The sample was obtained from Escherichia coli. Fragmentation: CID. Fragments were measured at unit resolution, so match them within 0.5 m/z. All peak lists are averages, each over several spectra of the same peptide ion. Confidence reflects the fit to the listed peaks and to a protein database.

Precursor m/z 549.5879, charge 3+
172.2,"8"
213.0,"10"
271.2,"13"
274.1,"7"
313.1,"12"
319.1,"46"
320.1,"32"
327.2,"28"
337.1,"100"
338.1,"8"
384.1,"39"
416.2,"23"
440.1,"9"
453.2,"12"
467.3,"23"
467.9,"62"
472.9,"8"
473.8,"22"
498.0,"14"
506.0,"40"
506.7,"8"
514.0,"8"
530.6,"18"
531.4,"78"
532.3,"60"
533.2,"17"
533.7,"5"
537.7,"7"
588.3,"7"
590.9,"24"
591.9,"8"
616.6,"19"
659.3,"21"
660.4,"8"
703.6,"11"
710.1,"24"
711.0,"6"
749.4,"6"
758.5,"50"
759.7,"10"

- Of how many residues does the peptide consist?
  Residues: 15.

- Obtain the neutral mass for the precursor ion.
  In daltons, 1645.742, from (m/z − 1.00728) × 3.

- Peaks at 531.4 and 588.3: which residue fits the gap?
  For a gap of 56.9, the match is glycine (G), with residue mass 57.0.

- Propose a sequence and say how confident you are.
  MPTHWGPHDGDAGIR
How sure: near certain

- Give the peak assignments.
  y4 = 416.2, y5 = 531.4, y6 = 588.3, y7 = 703.6, y10²⁺ = 498.0, y11²⁺ = 590.9, y12²⁺ = 659.3, y12³⁺ = 440.1, y13²⁺ = 710.1, y13³⁺ = 473.8, y14²⁺ = 758.5, y14³⁺ = 506.0, b4 = 467.3, b8²⁺ = 472.9, b9²⁺ = 530.6, b11²⁺ = 616.6, y2-NH3 = 271.2, y14-H2O²⁺ = 749.4, b5²⁺ or y3-H2O = 327.2